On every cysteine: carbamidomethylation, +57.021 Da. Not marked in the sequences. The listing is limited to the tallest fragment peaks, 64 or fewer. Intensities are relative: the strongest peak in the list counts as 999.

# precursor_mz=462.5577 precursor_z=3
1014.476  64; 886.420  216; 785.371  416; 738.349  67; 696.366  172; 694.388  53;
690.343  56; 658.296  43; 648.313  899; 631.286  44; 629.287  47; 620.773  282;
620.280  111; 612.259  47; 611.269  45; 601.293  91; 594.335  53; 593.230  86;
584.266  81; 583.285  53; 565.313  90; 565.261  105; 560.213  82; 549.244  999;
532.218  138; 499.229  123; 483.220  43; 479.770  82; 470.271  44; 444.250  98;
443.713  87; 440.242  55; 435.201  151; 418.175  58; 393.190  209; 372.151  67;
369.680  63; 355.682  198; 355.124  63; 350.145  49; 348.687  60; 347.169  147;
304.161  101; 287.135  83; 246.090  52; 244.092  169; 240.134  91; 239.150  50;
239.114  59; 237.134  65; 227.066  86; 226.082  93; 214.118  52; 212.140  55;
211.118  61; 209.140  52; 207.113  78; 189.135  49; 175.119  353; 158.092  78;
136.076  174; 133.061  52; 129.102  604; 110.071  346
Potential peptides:
#1 KQDQTHVNMER: 0.99
Chemical formula: C55H92N20O20S; Calculated mass: 1384.6517 Da; Precursor mass error: -0.3 ppm; Explained intensity: 69%; Bond coverage: 10 of 10
Peak labels: 549.244: y4 | 648.313: y5 | 785.371: y6 | 175.119: y1 | 110.071: Imm-H | 620.773: y10-NH3 2+ | 886.420: y7 | 393.190: y6 2+ | 244.092: int(QD) | 435.201: y3 | 532.218: y4-NH3 | 499.229: y8-NH3 2+ | 620.280: y10-H2O 2+ | 565.261: y9 2+ | 304.161: y2 | 601.293: b5 | 240.134: b2-NH3 | 443.713: y7 2+ | 287.135: y2-NH3 | 584.266: b5-NH3 | 158.092: y1-NH3 | 372.151: int(QDQ) | 738.349: b6 | 237.134: int(HV) | 1014.476: y8 | 369.680: b6 2+ | 211.118: int(TH-CO) | 239.114: int(TH) | 418.175: y3-NH3 | 583.285: b5-H2O | 246.090: int(NM) | 214.118: int(VN) | 209.140: int(HV-CO) | 239.150: b2-H2O | 629.287: y10 2+ | 631.286: y5-NH3 | 483.220: b4-NH3

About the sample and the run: Organism(s): Homo sapiens. Proteins were subjected to digestion with trypsin. The data were collected using HCD fragmentation.